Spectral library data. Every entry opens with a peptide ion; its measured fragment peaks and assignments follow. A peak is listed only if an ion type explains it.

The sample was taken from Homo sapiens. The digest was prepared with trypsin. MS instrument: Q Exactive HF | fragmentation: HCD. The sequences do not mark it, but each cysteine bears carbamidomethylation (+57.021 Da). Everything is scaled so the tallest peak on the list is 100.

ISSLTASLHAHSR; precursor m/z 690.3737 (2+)
1) (110.072, 12) (immonium H)
2) (173.092, 8) (internal TA)
3) (173.128, 22) (a2)
4) (175.119, 28) (y1)
5) (183.114, 9) (b2-H2O)
6) (187.145, 6) (internal LT-CO)
7) (201.123, 23) (b2)
8) (215.140, 7) (internal LT)
9) (262.152, 15) (y2)
10) (270.145, 54) (b3-H2O)
11) (288.158, 13) (b3)
12) (383.231, 6) (b4-H2O)
13) (389.205, 7) (internal SSLT)
14) (399.210, 22) (y3)
15) (439.735, 8) (y8^2+)
16) (470.249, 37) (y4)
17) (490.264, 18) (y9^2+)
18) (546.799, 11) (y10^2+)
19) (581.310, 10) (y11-H2O^2+)
20) (590.315, 33) (y11^2+)
21) (607.306, 62) (y5)
22) (624.820, 10) (y12-H2O^2+)
23) (633.831, 38) (y12^2+)
24) (642.353, 6) (b7-H2O)
25) (681.367, 19) (p-H2O^2+)
26) (681.867, 21) (p-NH3^2+)
27) (720.392, 29) (y6)
28) (807.422, 77) (y7)
29) (878.460, 78) (y8)
30) (979.507, 100) (y9)
31) (1092.600, 14) (y10)
32) (1179.629, 26) (y11)
33) (1266.663, 16) (y12)
Match probability: 99%

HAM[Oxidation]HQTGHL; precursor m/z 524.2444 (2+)
1) (84.045, 8) (immonium Q-NH3)
2) (86.097, 17) (immonium L/I)
3) (101.071, 9) (immonium Q)
4) (110.072, 100) (immonium H)
5) (181.110, 12) (a2)
6) (209.104, 36) (b2)
7) (269.161, 15) (y2)
8) (326.185, 7) (y3)
9) (458.697, 21) (b8^2+)
10) (492.244, 40) (p-CH4SO^2+)
11) (692.352, 10) (y6)
12) (715.329, 9) (b7-CH4SO)
13) (775.384, 10) (y7-CH4SO)
14) (779.319, 12) (b7)
15) (846.419, 8) (y8-CH4SO)
Match probability: 99%

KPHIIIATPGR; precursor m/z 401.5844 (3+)
1) (84.081, 28) (immonium K-NH3)
2) (86.097, 100) (immonium L/I)
3) (110.072, 13) (immonium H)
4) (112.087, 3) (immonium R-NH3)
5) (157.134, 6) (internal IA-CO)
6) (158.092, 3) (y1-NH3)
7) (165.100, 7) (y3^2+)
8) (173.092, 3) (internal AT)
9) (175.119, 32) (y1)
10) (185.129, 4) (internal IA)
11) (199.181, 6) (internal II-CO)
12) (223.156, 4) (internal HI-CO)
13) (226.155, 6) (b2)
14) (227.177, 3) (internal II)
15) (232.141, 3) (y2)
16) (235.120, 6) (internal PH)
17) (251.151, 6) (internal HI)
18) (295.194, 3) (b5^2+)
19) (312.166, 5) (y3-NH3)
20) (329.194, 29) (y3)
21) (363.216, 5) (b3)
22) (430.240, 11) (y4)
23) (459.273, 3) (b4-NH3)
24) (476.299, 13) (b4)
25) (483.273, 7) (y5-H2O)
26) (501.279, 22) (y5)
27) (572.351, 4) (b5-NH3)
28) (589.384, 14) (b5)
29) (596.352, 3) (y6-H2O)
30) (614.363, 14) (y6)
31) (702.465, 3) (b6)
32) (773.505, 4) (b7)
Match probability: 99%

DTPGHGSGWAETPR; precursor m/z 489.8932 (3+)
1) (102.055, 18) (immonium E)
2) (110.072, 80) (immonium H)
3) (159.091, 30) (immonium W)
4) (175.119, 50) (y1)
5) (189.087, 100) (a2)
6) (195.087, 15) (internal GH)
7) (199.070, 11) (b2-H2O)
8) (217.082, 34) (b2)
9) (255.145, 14) (y2-NH3)
10) (272.173, 32) (y2)
11) (292.139, 16) (internal PGH)
12) (373.220, 37) (y3)
13) (484.250, 15) (y4-H2O)
14) (502.262, 65) (y4)
15) (540.250, 10) (y10-H2O^2+)
16) (549.258, 48) (y10^2+)
17) (573.299, 87) (y5)
18) (577.768, 12) (y11^2+)
19) (617.290, 29) (y12-H2O^2+)
20) (626.296, 66) (y12^2+)
21) (759.375, 13) (y6)
22) (816.397, 16) (y7)
23) (903.437, 18) (y8)
24) (960.454, 68) (y9)
Match probability: 99%

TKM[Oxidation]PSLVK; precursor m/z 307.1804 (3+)
1) (70.066, 69) (immonium P)
2) (72.081, 81) (immonium V)
3) (74.061, 29) (y1^2+)
4) (84.081, 69) (immonium K-NH3)
5) (86.097, 100) (immonium L/I)
6) (101.108, 4) (immonium K)
7) (129.102, 75) (y1-H2O)
8) (130.087, 34) (y1-NH3)
9) (147.113, 52) (y1)
10) (173.129, 10) (internal SL-CO)
11) (201.124, 5) (internal SL)
12) (212.140, 6) (b2-H2O)
13) (215.139, 4) (y4-NH3^2+)
14) (230.150, 7) (b2)
15) (246.181, 12) (y2)
16) (285.848, 4) (p-CH4SO^3+)
17) (359.265, 7) (y3)
18) (377.185, 4) (b3)
19) (446.296, 4) (y4)
20) (543.349, 5) (y5)
Match probability: 99%